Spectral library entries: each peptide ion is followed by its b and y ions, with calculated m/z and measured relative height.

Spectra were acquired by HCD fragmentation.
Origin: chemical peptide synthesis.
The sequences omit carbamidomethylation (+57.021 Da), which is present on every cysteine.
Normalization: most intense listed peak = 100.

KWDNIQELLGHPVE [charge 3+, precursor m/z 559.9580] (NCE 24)
148.060[19] y1;
247.129[1] y2;
272.629[1] b4++;
326.177[11] y6++;
329.171[14] b5++;
344.182[36] y3;
382.719[13] y7++;
393.201[21] b6++;
430.208[4] b3;
447.240[3] y8++;
457.722[49] b7++;
481.241[8] y4;
511.269[11] y9++;
514.264[19] b8++;
538.262[100] y5;
544.251[41] b4;
567.811[2] y10++;
570.806[5] b9++;
651.346[92] y6;
657.336[52] b5;
667.846[8] b11++;
716.373[2] b12++;
764.430[40] y7;
765.907[22] b13++;
785.394[21] b6;
893.473[45] y8;
914.437[52] b7;
1021.531[5] y9;
1027.521[22] b8

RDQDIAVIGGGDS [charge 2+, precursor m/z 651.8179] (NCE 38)
106.050[14] y1;
221.077[33] y2;
272.135[8] b2;
278.098[6] y3;
335.120[8] y4;
350.175[6] b6++;
392.141[20] y5;
399.709[2] b7++;
505.225[13] y6;
515.221[72] b4;
628.305[23] b5;
699.342[85] b6;
798.410[100] b7;
911.495[25] b8;
968.516[10] b9;
1025.537[6] b10;
1082.559[5] b11;
1197.586[2] b12

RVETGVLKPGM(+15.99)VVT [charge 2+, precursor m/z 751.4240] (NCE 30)
120.066[1] y1;
219.134[2] y2;
256.177[1] b2;
385.219[8] b3;
486.267[3] b4;
490.798[3] b9++;
519.309[3] b10++;
543.289[4] b5;
592.826[6] b11++;
619.312[41] y6;
642.357[51] b6;
642.361[51] b12++;
691.895[62] b13++;
747.407[8] y7;
755.441[55] b7;
860.491[2] y8;
883.536[100] b8;
980.589[1] b9;
1037.610[3] b10;
1117.629[3] y11

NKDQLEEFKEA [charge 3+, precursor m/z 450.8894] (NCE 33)
243.145[24] b2;
243.619[5] b4++;
247.634[4] y4++;
300.161[2] b5++;
312.155[3] y5++;
347.193[55] y3;
358.172[23] b3;
433.219[3] y7++;
486.231[100] b4;
494.261[42] y4;
599.315[26] b5;
623.304[33] y5;
728.357[4] b6;
752.346[17] y6

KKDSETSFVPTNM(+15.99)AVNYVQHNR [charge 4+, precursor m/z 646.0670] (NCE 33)
129.102[22] b2++;
175.119[16] y1;
257.197[4] b2;
289.162[12] y2;
426.221[21] y3;
462.227[16] b8++;
511.761[7] b9++;
515.265[6] y8++;
518.249[3] b14+++;
520.584[43] y13+++;
550.783[6] y9++;
554.279[36] y4;
588.299[9] b5;
589.286[6] b16+++;
624.301[8] y10++;
653.348[20] y5;
681.323[19] y11++;
689.346[9] b6;
731.846[10] y12++;
737.348[10] y19+++;
741.351[5] b13++;
776.378[14] b7;
780.373[100] y13++;
816.411[12] y6;
826.403[6] b15++;
923.447[43] b8;
930.454[51] y7;
1022.515[24] b9;
1029.522[12] y8;
1100.560[10] y9

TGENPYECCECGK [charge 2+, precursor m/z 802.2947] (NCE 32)
147.113[10] y1;
159.076[31] b2;
204.134[12] y2;
288.119[36] b3;
364.165[25] y3;
402.162[23] b4;
601.717[51] y9++;
653.238[12] y5;
658.739[9] y10++;
813.269[40] y6;
942.311[50] y7;
1105.375[35] y8;
1202.427[100] y9;
1316.470[9] y10

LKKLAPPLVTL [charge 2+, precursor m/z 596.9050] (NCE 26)
132.102[4] y1;
233.150[100] y2;
242.186[10] b2;
326.231[1] b6++;
332.218[8] y3;
370.281[4] b3;
374.758[4] b7++;
431.300[19] b8++;
480.834[65] b9++;
483.365[7] b4;
531.358[64] b10++;
540.363[5] y10++;
542.355[5] y5;
554.402[57] b5;
639.408[68] y6;
651.455[5] b6;
710.445[4] y7;
748.508[2] b7;
823.529[1] y8;
861.592[22] b8;
951.624[8] y9;
960.660[59] b9;
1061.708[3] b10;
1079.719[1] y10

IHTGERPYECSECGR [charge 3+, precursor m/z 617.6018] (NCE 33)
175.119[1] y1;
232.140[1] y2;
251.150[28] b2;
352.198[2] b3;
384.642[1] y6++;
392.171[4] y3;
396.212[1] b7++;
521.214[1] y4;
542.265[1] b9++;
579.221[2] y9++;
608.246[2] y5;
657.272[3] y10++;
721.793[1] y11++;
750.304[26] y12++;
768.276[4] y6;
800.828[100] y13++;
869.357[5] y14++;
897.319[1] y7;
1060.382[1] y8;
1157.435[6] y9

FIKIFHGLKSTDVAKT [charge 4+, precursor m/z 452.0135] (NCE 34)
120.066[100] y1;
248.160[80] y2;
261.160[43] b2;
319.198[44] y3;
325.207[3] b5++;
361.190[3] y7++;
386.216[9] y11+++;
389.255[23] b3;
393.737[9] b6++;
418.266[34] y4;
422.247[13] b7++;
425.237[11] y8++;
435.238[5] y12+++;
463.263[6] b12+++;
502.339[27] b4;
510.290[30] y10++;
515.631[17] y14+++;
533.293[29] y5;
542.837[10] b9++;
553.326[6] y15+++;
578.820[24] y11++;
634.341[17] y6;
652.354[14] y12++;
694.390[21] b12++;
708.896[18] y13++;
721.373[20] y7;
743.924[4] b13++;
772.943[8] y14++;
779.443[5] b14++;
786.466[5] b6;
843.488[5] b7;
843.490[5] b15++;
849.468[11] y8;
956.572[5] b8;
1019.573[8] y10

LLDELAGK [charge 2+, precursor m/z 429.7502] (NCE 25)
147.113[1] y1;
204.134[6] y2;
227.175[19] b2;
275.171[6] y3;
316.666[1] y6++;
342.202[2] b3;
373.208[2] y7++;
388.255[5] y4;
471.245[1] b4;
517.298[7] y5;
584.329[1] b5;
632.325[100] y6;
655.366[1] b6;
745.409[32] y7

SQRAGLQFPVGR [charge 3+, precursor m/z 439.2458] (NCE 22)
175.119[1] y1;
214.634[28] y4++;
216.098[2] b2;
232.140[2] y2;
288.169[9] y5++;
307.174[5] b6++;
331.209[6] y3;
352.198[2] y6++;
371.204[22] b7++;
372.199[3] b3;
428.262[100] y4;
443.236[1] b4;
444.738[15] b8++;
493.264[1] b9++;
500.258[4] b5;
542.799[1] b10++;
550.820[5] y10++;
575.330[36] y5;
613.342[16] b6;
703.389[4] y6;
741.400[35] b7;
888.469[13] b8